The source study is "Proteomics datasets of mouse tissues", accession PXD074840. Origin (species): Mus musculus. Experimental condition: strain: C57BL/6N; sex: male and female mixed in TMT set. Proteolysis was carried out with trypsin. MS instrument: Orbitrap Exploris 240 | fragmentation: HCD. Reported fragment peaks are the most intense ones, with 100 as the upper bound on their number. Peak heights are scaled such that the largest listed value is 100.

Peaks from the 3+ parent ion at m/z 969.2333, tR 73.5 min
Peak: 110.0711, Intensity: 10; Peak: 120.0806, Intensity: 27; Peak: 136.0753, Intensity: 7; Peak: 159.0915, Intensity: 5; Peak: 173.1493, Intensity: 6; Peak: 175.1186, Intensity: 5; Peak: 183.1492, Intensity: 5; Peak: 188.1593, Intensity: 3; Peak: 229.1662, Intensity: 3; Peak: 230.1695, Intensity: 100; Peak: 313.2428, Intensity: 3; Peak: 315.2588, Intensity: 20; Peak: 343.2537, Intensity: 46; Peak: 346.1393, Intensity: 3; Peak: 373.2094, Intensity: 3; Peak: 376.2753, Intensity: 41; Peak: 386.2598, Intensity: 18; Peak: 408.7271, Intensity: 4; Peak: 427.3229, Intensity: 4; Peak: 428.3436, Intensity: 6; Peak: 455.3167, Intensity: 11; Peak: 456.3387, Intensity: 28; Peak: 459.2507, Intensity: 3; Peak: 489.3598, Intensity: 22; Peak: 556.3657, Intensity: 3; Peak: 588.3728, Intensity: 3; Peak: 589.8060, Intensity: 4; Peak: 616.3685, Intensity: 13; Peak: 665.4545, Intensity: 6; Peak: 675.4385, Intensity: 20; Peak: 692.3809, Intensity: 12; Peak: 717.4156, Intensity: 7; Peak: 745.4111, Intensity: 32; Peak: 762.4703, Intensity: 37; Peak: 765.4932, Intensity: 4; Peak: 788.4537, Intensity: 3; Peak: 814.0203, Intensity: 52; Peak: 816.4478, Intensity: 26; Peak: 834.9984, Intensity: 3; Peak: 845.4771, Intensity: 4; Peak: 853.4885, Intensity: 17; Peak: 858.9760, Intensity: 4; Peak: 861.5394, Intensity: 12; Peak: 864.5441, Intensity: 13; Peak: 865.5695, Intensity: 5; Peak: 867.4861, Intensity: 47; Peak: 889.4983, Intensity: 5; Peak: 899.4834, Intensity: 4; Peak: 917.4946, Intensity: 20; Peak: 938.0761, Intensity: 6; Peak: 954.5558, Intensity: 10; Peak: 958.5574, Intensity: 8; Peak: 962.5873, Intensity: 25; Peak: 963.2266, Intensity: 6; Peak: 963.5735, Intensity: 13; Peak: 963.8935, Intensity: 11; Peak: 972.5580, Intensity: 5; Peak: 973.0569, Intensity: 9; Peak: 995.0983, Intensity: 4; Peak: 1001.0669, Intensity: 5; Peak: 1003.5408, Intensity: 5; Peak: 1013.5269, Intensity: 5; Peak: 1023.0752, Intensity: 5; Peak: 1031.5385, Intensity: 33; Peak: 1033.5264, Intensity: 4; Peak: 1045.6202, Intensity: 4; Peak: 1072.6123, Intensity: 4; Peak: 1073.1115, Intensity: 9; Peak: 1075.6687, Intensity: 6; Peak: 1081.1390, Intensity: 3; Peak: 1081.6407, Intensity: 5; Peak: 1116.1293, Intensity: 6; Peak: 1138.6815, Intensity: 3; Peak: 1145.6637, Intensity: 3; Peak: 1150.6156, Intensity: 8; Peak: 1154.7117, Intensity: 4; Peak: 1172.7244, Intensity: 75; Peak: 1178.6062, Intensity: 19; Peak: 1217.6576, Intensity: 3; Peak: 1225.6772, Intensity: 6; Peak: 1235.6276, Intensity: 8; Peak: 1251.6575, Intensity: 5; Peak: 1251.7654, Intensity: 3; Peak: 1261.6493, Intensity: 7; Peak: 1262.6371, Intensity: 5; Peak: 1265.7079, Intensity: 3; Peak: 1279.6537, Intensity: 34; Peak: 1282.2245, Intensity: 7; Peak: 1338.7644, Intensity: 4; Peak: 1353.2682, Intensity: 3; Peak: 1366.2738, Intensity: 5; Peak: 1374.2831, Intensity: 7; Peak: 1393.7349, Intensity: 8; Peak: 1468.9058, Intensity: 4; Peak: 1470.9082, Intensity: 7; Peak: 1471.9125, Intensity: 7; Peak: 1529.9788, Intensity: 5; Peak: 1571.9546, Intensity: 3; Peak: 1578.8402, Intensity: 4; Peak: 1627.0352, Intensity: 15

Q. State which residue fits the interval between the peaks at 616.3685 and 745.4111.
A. For a gap of 129.0426, the match is glutamate (E), with residue mass 129.0426.

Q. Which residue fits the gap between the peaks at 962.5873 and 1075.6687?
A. Subtraction gives 113.0814, which matches the residue mass of leucine or isoleucine (L/I) (113.0841).

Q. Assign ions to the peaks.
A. 230.1695 -> intact tag, 1172.7244 -> y8, 814.0203 -> y10^2, 867.4861 -> b11^2, 343.2537 -> b1, 376.2753 -> y1, 762.4703 -> y4, 1279.6537 -> b9, 1031.5385 -> b7, 745.4111 -> b4, 456.3387 -> b2, 120.0806 -> imm(F), 816.4478 -> b5, 962.5873 -> y6, 489.3598 -> y2, 315.2588 -> a1, 917.4946 -> b6, 675.4385 -> y3, 1178.6062 -> b8, 1627.0352 -> y10, 864.5441 -> y11^2, 616.3685 -> b3, 861.5394 -> y5, 455.3167 -> int(PK[TMT6plex]), 973.0569 -> b13^2+i, 1150.6156 -> a8, 717.4156 -> a4, 1261.6493 -> b9-18, 1282.2245 -> y18^2, 963.2266 -> parent-18^3, 428.3436 -> a2, 1116.1293 -> b16^2, 1225.6772 -> y17^2, 938.0761 -> y12^2, 665.4545 -> int(PK[TMT6plex]PI), 1075.6687 -> y7, 1023.0752 -> b14^2, 865.5695 -> int(PK[TMT6plex]PITV), 1003.5408 -> a7, 972.5580 -> b13^2, 159.0915 -> imm(W), 1081.6407 -> y15^2+i, 1251.6575 -> a9, 1529.9788 -> y9, 1013.5269 -> b7-18, 889.4983 -> a6, 1262.6371 -> b9-17, 858.9760 -> b11-17^2, 1154.7117 -> y8-18, 1045.6202 -> y14^2, 765.4932 -> y9^2, 427.3229 -> int(PK[TMT6plex]-28), 899.4834 -> b6-18, 995.0983 -> y13^2, 1072.6123 -> b15^2, 556.3657 -> int(TPK[TMT6plex]), 788.4537 -> a5, 1145.6637 -> y16^2, 1265.7079 -> b18^2, 1081.1390 -> y15^2, 588.3728 -> a3

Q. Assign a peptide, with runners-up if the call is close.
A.
- [TMT6plex]-LIC[Carbamidomethyl]EATNFTPK[TMT6plex]PITVSWLK[TMT6plex], probability 99%

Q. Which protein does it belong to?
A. Immunoglobulin heavy constant mu (Ighm, P01872), residues 133 to 151.

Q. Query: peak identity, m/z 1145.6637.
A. At m/z 1145.6637 the ion is y16^2, which denotes the last 16 residues (EATNFTPKPITVSWLK), charge 2+.

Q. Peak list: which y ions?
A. y1, y2, y3, y4, y5, y6, y7, y8, y9, y10, y11, y12, y13, y14, y15, y16, y17 and y18.

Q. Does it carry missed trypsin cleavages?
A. It has none.